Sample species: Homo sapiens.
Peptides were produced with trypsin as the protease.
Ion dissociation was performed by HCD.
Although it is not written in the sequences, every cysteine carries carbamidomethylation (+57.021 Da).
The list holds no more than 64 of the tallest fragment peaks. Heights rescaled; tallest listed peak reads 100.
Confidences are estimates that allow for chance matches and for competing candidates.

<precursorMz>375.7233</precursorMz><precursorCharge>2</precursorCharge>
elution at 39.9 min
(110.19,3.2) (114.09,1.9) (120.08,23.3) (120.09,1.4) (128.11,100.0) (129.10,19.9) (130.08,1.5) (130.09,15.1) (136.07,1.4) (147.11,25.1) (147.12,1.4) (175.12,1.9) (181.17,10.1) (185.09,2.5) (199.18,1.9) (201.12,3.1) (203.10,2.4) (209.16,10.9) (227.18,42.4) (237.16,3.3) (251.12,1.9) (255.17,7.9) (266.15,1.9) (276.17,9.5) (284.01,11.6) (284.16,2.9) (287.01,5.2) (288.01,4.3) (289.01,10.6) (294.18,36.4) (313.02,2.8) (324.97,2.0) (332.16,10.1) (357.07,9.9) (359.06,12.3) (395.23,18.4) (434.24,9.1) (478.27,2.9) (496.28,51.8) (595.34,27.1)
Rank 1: (+42.01)-LVTTFK
Match probability: 99%
Modifications: acetylation on the N-terminus
Precursor mass error: -0.4 ppm
Bonds covered: 5 of 5
From protein: Fatty acid-binding protein, liver (FABP1, P07148)
Protein positions: 91-96
Taxon: Homo sapiens
Residues the ladder does not order: none
Ions assigned: imm(F) (120.08), a1 (128.11), y1-H2O (129.10), y1-NH3 (130.09), y1 (147.11), internal TT-H2O (185.09), internal VT (201.12), internal TT (203.10), a2 (227.18), b2-H2O (237.16), b2 (255.17), y2-H2O (276.17), y2 (294.18), y3 (395.23), y4-H2O (478.27), y4 (496.28), y5 (595.34)